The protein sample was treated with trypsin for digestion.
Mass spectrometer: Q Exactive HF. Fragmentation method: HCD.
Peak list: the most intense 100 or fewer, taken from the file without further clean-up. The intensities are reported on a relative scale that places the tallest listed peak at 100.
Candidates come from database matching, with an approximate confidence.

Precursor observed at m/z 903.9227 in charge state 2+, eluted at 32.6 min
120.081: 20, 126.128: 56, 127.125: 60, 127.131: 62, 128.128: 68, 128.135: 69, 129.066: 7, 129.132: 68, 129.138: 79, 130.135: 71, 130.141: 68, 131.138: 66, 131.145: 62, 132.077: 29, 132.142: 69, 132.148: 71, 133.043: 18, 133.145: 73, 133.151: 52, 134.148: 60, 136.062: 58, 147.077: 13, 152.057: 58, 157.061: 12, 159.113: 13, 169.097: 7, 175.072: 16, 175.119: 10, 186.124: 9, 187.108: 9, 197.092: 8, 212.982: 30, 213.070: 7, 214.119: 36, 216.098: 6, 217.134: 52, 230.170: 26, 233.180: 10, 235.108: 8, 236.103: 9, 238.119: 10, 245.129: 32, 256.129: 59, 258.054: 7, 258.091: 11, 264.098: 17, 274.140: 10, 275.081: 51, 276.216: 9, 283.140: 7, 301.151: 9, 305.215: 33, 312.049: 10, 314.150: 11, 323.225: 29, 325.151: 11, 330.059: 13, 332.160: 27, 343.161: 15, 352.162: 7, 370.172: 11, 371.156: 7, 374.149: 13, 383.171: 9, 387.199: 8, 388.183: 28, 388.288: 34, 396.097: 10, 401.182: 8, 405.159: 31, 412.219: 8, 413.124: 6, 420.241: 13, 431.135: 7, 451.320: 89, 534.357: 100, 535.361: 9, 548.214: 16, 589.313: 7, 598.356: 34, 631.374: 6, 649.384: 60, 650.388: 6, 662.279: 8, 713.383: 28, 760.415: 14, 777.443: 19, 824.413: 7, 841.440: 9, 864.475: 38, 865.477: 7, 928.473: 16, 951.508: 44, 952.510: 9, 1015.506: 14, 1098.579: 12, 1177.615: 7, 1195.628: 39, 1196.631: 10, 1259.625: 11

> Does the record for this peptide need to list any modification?
Yes, the peptide bears carbamidomethylation on C5, oxidation on M12 and a TMTpro tag on K13.

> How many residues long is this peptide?
13 residues.

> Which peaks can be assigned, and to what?
451.320 y1, 598.356 y2, 713.383 y3, 841.440 y4, 928.473 y5, 1015.506 y6, 1259.625 y8, 175.072 b2, 274.140 b3, 388.183 b4, 548.214 b5, 534.357 y2-CH4SO, 649.384 y3-CH4SO, 777.443 y4-CH4SO, 824.413 y4-NH3, 864.475 y5-CH4SO, 951.508 y6-CH4SO, 1098.579 y7-CH4SO, 1195.628 y8-CH4SO, 157.061 b2-H2O, 256.129 b3-H2O, 370.172 b4-H2O, 371.156 b4-NH3, 147.077 a2, 283.140 internal-SVN-H2O, 301.151 internal-SVN, 314.150 internal-PFS-H2O, 332.160 internal-PFS, 374.149 internal-VNC(cam), 405.159 internal-C(cam)PF, 662.279 internal-PFSSQD, 120.081 immonium F, 133.043 immonium C(cam), 305.215 tag ion, 126.128 reporter, 127.125 reporter, 127.131 reporter, 128.128 reporter, 128.135 reporter, 129.132 reporter, 129.138 reporter, 130.135 reporter, 130.141 reporter, 131.138 reporter, 131.145 reporter, 132.142 reporter, 132.148 reporter, 133.145 reporter, 133.151 reporter, 134.148 reporter, 535.361 y2-CH4SO isotope, 650.388 y3-CH4SO isotope, 865.477 y5-CH4SO isotope, 952.510 y6-CH4SO isotope, 1196.631 y8-CH4SO isotope

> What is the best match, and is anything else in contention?
SSVNC(cam)PFSSQDM(ox)K(tmtpro)
Match confidence: very strong
Other possibilities: nothing close

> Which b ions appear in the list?
b2, b3, b4 and b5.

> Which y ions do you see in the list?
y1, y2, y3, y4, y5, y6 and y8.

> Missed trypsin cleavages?
None were missed.

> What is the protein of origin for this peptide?
ATP-dependent RNA helicase A (Dhx9, O70133), residues 1027 to 1039.